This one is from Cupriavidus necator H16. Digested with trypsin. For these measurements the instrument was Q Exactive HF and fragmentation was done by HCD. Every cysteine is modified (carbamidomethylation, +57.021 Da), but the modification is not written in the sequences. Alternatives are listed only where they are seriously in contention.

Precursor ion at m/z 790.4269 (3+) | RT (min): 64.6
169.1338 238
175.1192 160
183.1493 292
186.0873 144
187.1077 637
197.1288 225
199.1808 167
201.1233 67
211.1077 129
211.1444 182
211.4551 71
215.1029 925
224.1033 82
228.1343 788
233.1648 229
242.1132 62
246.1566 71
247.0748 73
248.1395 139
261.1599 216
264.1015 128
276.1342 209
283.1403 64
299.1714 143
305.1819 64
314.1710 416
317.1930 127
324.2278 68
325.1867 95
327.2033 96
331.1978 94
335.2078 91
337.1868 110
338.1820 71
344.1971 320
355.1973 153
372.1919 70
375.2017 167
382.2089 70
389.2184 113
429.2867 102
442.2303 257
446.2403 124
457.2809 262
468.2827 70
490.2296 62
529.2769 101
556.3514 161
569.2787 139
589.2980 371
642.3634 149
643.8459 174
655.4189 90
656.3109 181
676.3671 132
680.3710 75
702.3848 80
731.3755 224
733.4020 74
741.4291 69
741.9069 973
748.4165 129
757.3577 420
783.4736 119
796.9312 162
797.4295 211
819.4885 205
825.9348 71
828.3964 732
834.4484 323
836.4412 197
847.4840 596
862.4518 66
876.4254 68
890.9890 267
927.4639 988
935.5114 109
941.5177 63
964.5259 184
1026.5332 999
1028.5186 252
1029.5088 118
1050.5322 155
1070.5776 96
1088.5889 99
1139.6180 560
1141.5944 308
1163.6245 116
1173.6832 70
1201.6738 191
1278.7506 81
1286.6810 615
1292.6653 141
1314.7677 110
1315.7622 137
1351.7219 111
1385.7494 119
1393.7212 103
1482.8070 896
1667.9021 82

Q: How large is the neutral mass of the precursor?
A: M = (m/z − 1.00728) × 3 = 2368.259 Da.

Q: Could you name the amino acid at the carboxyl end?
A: Arginine [R].

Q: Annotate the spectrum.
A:
ion	m/z
internal-PV-CO	169.13
y1	175.12
internal-GQ	186.09
a2	187.11
internal-PV	197.13
b2	215.10
internal-VQ	228.13
internal-FI-CO	233.16
y2	246.16
internal-QF-CO	248.14
internal-FI	261.16
internal-QF	276.13
internal-GQP	283.14
internal-IGQ	299.17
b3	314.17
y3	317.19
internal-QPV	325.19
internal-VVQ	327.20
internal-PVF	344.20
internal-VQF	375.20
internal-GQPV	382.21
internal-QFI	389.22
b4	442.23
internal-QFIG	446.24
internal-PVFI	457.28
internal-PVFIV	556.35
y5	569.28
b5	589.30
y12²⁺	643.85
internal-PVFIVV	655.42
y6	656.31
b6	702.38
y14²⁺	741.91
y7	757.36
y15-H2O²⁺	796.93
y15-NH3²⁺	797.43
y16-NH3²⁺	825.93
y8	828.40
y16²⁺	834.45
y17²⁺	890.99
y9	927.46
y18²⁺	964.53
y10	1026.53
y11	1139.62
y12	1286.68
y13	1385.75
y14	1482.81

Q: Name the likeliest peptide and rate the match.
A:
  DVVQFIGQPVFIVVATSHDAAR, 99%

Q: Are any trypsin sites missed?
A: No, none.

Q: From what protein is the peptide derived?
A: Xanthine dehydrogenase, subunit B (xdhB1, Q0KCW3), residues 106 to 127; the same sequence is also encoded elsewhere (other genes: 1).